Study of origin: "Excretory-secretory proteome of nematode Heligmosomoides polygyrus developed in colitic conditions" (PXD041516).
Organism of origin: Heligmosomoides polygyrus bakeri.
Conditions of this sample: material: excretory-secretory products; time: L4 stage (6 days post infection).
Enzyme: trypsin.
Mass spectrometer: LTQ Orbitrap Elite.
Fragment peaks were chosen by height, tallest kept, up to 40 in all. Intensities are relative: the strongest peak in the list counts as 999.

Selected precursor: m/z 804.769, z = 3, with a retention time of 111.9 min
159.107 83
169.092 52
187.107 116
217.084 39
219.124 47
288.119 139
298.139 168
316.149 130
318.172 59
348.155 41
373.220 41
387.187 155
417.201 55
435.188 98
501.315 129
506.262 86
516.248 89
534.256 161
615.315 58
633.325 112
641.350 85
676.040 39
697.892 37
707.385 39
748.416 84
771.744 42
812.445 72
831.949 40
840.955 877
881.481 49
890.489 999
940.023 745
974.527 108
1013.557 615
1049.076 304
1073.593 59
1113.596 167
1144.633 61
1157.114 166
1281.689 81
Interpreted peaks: 187.107 b2; 217.084 int(SE); 288.119 int(SEA); 298.139 b3-H2O; 316.149 b3; 348.155 int(EAF); 373.220 y3; 387.187 b4; 417.201 int(TLSD); 435.188 int(SEAF); 501.315 y4; 506.262 a5; 516.248 b5-H2O; 534.256 b5; 615.315 b6-H2O; 633.325 b6; 641.350 y12++; 697.892 y13++; 748.416 y14++; 771.744 y22+++; 812.445 y15++; 831.949 y16-H2O++; 840.955 y16++; 881.481 y17-H2O++; 890.489 y17++; 940.023 y18++; 974.527 y9; 1013.557 y19++; 1049.076 y20++; 1073.593 y10; 1113.596 y21++; 1144.633 y11; 1157.114 y22++; 1281.689 y12
Assignment: VSEAFVVGQTIHAVGTLSDKPTR
Confidence: 99%
Runners-up: none in contention
Calculated mass: 2411.2809 Da
Share of listed intensity explained: 95%
Bond coverage: 16 of 22
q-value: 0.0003
Order taken from the database: G15-D19, P21-R23